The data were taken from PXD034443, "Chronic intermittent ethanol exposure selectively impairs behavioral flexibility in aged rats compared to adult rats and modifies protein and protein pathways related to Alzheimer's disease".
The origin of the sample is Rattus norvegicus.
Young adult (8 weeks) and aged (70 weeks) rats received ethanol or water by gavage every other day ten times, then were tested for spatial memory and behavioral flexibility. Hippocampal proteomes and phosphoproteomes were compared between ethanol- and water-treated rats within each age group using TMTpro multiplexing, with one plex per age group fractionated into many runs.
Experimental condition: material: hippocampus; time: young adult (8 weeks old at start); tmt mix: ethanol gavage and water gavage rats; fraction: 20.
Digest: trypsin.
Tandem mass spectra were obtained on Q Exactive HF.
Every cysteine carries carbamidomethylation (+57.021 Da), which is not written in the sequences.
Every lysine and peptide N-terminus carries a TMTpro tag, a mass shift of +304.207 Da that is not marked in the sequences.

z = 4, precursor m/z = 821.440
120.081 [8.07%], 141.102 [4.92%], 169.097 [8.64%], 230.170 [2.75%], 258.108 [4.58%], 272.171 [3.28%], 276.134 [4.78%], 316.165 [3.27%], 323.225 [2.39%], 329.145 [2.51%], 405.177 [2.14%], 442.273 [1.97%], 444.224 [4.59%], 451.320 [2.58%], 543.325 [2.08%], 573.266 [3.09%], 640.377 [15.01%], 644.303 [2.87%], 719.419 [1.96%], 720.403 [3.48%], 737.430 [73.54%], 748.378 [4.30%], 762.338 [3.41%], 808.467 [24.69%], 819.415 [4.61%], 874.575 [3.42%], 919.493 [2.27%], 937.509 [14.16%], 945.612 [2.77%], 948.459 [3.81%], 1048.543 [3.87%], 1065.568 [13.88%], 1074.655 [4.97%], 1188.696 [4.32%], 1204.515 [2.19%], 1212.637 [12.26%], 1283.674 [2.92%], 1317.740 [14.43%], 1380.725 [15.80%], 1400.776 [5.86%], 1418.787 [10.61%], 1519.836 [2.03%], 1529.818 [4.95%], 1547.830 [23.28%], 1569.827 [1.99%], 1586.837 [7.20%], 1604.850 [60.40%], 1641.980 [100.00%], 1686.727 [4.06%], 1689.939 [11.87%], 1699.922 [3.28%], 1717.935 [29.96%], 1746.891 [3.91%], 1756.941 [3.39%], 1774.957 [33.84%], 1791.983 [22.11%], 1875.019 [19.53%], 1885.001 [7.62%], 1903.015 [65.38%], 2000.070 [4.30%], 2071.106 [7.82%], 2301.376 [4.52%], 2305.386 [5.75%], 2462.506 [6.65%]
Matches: {"HKAENETEGLGQPAFQEAPPGTLPR": 0.99}
Molecular formula: C132[13C]14H230N36[15N]4O45; Theoretical neutral mass: 3281.7290 Da; Explained intensity: 77%; Backbone bonds with an ion: 21 of 24; Species: Rattus norvegicus
Interpreted peaks:
737.43  y7+
1903.02  b12+
1604.85  b9+
1774.96  b11+
1717.94  b10+
808.47  y8+
1547.83  b8+
1875.02  a12+
1380.73  y13+
640.38  y6+
1317.74  b6+
937.51  y9+
1065.57  y10+
1212.64  y11+
1689.94  a10+
1418.79  b7+
169.10  internal-PA
120.08  Imm-F
2071.11  b14+
1885.00  b12-H2O+
1586.84  b9-H2O+
1400.78  b7-H2O+
1074.66  b4+
1529.82  b8-H2O+
141.10  internal-PA-CO
276.13  internal-FQ
444.22  internal-QPAF
258.11  internal-QE
1188.70  b5+
2000.07  b13+
1048.54  y10-NH3+
720.40  y7-NH3+
874.58  b2+
1756.94  b11-H2O+
1699.92  b10-H2O+
272.17  y2+
316.17  internal-PAF
573.27  internal-PAFQE
1283.67  y12+
644.30  internal-PAFQEA
945.61  b3+
329.15  internal-QEA
919.49  y9-H2O+
405.18  internal-FQE
543.33  y5+
1519.84  a8+
442.27  b1+
719.42  y7-H2O+